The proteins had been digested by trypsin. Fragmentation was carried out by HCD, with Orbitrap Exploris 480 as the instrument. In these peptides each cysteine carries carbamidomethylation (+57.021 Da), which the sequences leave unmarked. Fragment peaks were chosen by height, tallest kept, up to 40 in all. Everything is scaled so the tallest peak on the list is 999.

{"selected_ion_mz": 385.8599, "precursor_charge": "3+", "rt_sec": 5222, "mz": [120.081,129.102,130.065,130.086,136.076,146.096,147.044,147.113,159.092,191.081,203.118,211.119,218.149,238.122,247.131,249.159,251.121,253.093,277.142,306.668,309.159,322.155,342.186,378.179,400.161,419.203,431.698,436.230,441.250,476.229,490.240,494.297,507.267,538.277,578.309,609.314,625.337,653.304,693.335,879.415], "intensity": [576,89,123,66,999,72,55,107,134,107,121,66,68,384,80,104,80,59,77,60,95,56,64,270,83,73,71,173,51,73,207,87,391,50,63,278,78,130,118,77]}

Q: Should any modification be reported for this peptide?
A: None to report.

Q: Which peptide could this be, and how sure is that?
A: LYWDHFFK
Probability correct: 0.99
Alternatives: none

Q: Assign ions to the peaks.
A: Y immonium 136.08, F immonium 120.08, W immonium 159.09, y5+ 693.34, y1+ 147.11, a2+ 249.16, y1-H2O+ 129.10, int. DHF 400.16, y6+ 879.42, b6++ 431.70, y1-NH3+ 130.09, y4+ 578.31, y3+ 441.25

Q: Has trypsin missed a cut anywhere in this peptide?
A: None were missed.

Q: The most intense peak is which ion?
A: At m/z 136.076 the ion is Y immonium, which denotes the immonium ion of tyrosine.

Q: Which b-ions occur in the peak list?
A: b6.